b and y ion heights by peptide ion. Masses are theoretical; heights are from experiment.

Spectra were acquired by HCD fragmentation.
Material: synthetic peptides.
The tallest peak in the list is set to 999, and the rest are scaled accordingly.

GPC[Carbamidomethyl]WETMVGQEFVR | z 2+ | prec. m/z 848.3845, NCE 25
155.0815 121 b2
175.1190 169 y1
274.1874 66 y2
315.1122 554 b3
421.2558 120 y3
501.1915 197 b4
550.2984 117 y4
630.2341 323 b5
678.3569 144 y5
731.2817 104 b6
735.3784 999 y6
819.8738 202 y13(2+)
834.4468 611 y7
862.3222 186 b7
961.3906 242 b8
965.4873 562 y8
1066.5350 859 y9
1195.5776 663 y10
1381.6569 546 y11
1541.6875 164 y12

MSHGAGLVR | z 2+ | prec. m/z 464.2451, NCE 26
175.1190 40 y1
207.0837 3 b4(2+)
219.0798 22 b2
274.1874 8 y2
355.2088 999 y7(2+)
356.1387 99 b3
387.2714 6 y3
398.7249 261 y8(2+)
413.1602 24 b4
444.2929 65 y4
484.1973 30 b5
515.3300 74 y5
541.2188 5 b6
572.3515 463 y6
654.3028 15 b7
709.4104 80 y7
753.3712 16 b8
796.4424 65 y8

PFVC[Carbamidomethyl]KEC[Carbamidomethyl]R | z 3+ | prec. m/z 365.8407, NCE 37
175.1190 566 y1
245.1284 360 b2
296.6472 90 y4(2+)
335.1496 958 y2
344.1969 67 b3
376.6625 342 y5(2+)
464.1922 799 y3
504.2275 16 b4
592.2872 686 y4
752.3178 999 y5
851.3862 139 y6

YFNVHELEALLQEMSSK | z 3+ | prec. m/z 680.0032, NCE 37
147.1128 302 y1
234.1448 331 y2
321.1768 627 y3
425.1819 198 b3
452.2173 640 y4
452.2216 640 b7(2+)
516.7429 168 b8(2+)
581.2599 780 y5
661.3093 232 b5
709.3185 999 y6
790.3519 731 b6
822.4026 948 y7
903.4359 363 b7
935.4866 222 y8
1032.4785 499 b8
1103.5156 961 b9
1216.5997 293 b10